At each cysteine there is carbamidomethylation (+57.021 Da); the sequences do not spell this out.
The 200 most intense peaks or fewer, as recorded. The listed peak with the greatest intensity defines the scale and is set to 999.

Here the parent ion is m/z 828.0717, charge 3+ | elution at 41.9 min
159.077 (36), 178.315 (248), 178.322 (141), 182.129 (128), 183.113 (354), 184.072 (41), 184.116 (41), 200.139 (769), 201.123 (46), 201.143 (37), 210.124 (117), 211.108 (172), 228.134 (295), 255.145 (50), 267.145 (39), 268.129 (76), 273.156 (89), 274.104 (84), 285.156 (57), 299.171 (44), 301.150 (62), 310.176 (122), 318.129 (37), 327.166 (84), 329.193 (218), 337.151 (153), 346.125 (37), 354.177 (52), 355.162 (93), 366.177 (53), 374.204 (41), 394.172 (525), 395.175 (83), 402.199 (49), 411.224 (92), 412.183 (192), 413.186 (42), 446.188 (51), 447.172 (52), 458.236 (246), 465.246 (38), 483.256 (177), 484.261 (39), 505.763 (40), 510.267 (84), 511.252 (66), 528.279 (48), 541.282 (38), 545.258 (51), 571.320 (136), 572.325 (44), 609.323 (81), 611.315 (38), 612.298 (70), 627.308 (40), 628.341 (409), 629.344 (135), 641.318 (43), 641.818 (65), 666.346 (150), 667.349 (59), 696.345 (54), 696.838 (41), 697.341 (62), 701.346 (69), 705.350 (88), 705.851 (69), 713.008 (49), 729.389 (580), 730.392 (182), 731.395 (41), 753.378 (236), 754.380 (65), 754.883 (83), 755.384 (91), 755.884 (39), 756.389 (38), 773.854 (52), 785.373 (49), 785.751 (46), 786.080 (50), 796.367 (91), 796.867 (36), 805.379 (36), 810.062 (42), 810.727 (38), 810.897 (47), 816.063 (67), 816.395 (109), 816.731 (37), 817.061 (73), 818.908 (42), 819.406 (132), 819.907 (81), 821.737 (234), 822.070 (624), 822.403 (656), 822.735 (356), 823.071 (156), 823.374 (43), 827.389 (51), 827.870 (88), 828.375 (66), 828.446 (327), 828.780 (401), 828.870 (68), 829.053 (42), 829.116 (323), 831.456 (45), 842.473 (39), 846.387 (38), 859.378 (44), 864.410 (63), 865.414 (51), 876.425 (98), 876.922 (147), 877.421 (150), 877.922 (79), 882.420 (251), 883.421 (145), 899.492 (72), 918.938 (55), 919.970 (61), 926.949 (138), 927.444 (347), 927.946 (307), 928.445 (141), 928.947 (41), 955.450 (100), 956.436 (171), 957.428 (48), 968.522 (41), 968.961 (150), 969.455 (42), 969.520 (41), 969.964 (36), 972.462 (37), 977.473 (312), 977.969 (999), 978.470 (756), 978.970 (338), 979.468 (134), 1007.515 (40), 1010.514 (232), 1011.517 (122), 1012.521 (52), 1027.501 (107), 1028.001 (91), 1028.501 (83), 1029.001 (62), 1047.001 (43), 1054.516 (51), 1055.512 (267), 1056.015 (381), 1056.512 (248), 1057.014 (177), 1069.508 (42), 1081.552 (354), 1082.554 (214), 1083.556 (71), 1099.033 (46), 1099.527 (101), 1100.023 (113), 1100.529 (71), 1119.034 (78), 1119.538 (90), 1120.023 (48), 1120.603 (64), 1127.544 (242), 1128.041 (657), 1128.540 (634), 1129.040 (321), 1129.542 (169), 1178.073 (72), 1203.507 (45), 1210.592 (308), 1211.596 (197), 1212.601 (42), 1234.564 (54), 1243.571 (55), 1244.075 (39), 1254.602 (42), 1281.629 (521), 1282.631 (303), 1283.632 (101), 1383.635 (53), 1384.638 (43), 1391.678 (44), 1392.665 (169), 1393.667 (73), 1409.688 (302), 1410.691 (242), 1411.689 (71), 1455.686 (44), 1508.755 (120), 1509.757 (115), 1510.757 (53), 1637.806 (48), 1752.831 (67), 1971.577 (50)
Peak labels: 310.176 -> y2; 411.224 -> y3; 609.323 -> y5; 666.346 -> y6; 753.378 -> y7; 882.420 -> y8; 1010.514 -> y9; 505.763 -> y9²⁺; 1081.552 -> y10; 541.282 -> y10²⁺; 1210.592 -> y11; 1281.629 -> y12; 641.318 -> y12²⁺; 1409.688 -> y13; 705.350 -> y13²⁺; 1508.755 -> y14; 754.883 -> y14²⁺; 1637.806 -> y15; 819.406 -> y15²⁺; 1752.831 -> y16; 876.922 -> y16²⁺; 927.444 -> y17²⁺; 977.969 -> y18²⁺; 1027.501 -> y19²⁺; 1056.015 -> y20²⁺; 1099.527 -> y21²⁺; 1128.041 -> y22²⁺; 228.134 -> b2; 285.156 -> b3; 528.279 -> b6; 864.410 -> y8-H2O; 1391.678 -> y13-H2O; 1392.665 -> y13-NH3; 696.345 -> y13-H2O²⁺; 810.897 -> y15-NH3²⁺; 918.938 -> y17-NH3²⁺; 968.961 -> y18-H2O²⁺; 1047.001 -> y20-H2O²⁺; 1119.034 -> y22-H2O²⁺; 210.124 -> b2-H2O; 211.108 -> b2-NH3; 267.145 -> b3-H2O; 268.129 -> b3-NH3; 354.177 -> b4-H2O; 355.162 -> b4-NH3; 412.183 -> b5-NH3; 510.267 -> b6-H2O; 511.252 -> b6-NH3; 611.315 -> b7-H2O; 612.298 -> b7-NH3; 956.436 -> b10-H2O; 1254.602 -> b13-H2O; 1383.635 -> b14-H2O; 200.139 -> a2; 822.070 -> precursor-H2O³⁺; 183.113 -> int VT-H2O; 201.123 -> int VT; 274.104 -> int ESG; 299.171 -> int VQA; 301.150 -> int VGSG; 318.129 -> int TTD; 346.125 -> int TDQ(+0.98); 402.199 -> int KESG; 447.172 -> int TTDQ(+0.98); 184.116 -> int VT-H2O+i; 201.143 -> a2+i; 413.186 -> b5-NH3+i; 641.818 -> y12²⁺+i; 667.349 -> y6+i; 705.851 -> y13²⁺+i; 754.380 -> y7+i; 755.384 -> y14²⁺+i; 755.884 -> y14²⁺+2i; 756.389 -> y14²⁺+3i; 819.907 -> y15²⁺+i; 822.403 -> precursor-H2O³⁺+i; 822.735 -> precursor-H2O³⁺+2i; 823.071 -> precursor-H2O³⁺+3i; 865.414 -> y8-H2O+i; 877.421 -> y16²⁺+i; 877.922 -> y16²⁺+2i; 883.421 -> y8+i; 927.946 -> y17²⁺+i; 928.445 -> y17²⁺+2i; 928.947 -> y17²⁺+3i; 969.455 -> y18-H2O²⁺+i; 969.964 -> y18-H2O²⁺+2i; 978.470 -> y18²⁺+i; 978.970 -> y18²⁺+2i; 979.468 -> y18²⁺+3i; 1011.517 -> y9+i; 1012.521 -> y9+2i; 1028.001 -> y19²⁺+i; 1028.501 -> y19²⁺+2i; 1029.001 -> y19²⁺+3i; 1056.512 -> y20²⁺+i; 1057.014 -> y20²⁺+2i; 1082.554 -> y10+i; 1083.556 -> y10+2i; 1100.023 -> y21²⁺+i; 1100.529 -> y21²⁺+2i; 1119.538 -> y22-H2O²⁺+i; 1128.540 -> y22²⁺+i; 1129.040 -> y22²⁺+2i; 1129.542 -> y22²⁺+3i; 1211.596 -> y11+i; 1212.601 -> y11+2i; 1282.631 -> y12+i; 1283.632 -> y12+2i; 1384.638 -> b14-H2O+i; 1393.667 -> y13-NH3+i; 1410.691 -> y13+i; 1411.689 -> y13+2i; 1509.757 -> y14+i; 1510.757 -> y14+2i
Proposed peptide: QVGSGVTTDQ(+0.98)VQAEAKESGPTTYK, 95%
Modifications: deamidation on Q10; Formula: C104H168N28O42; Precursor mass error: +2.5 ppm; Explained intensity: 67%; Backbone bonds with an ion: 20 of 23; Observed mass: 2481.193 Da; Residues the ladder does not order: Q1-V2, P20-T21, Y23-K24

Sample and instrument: Sample organism: Homo sapiens. Sample conditions: method: Orbitrap Fusion Lumos, trypsin digest, EThcD. The proteins underwent trypsin digestion. Note that fragmentation was by HCD.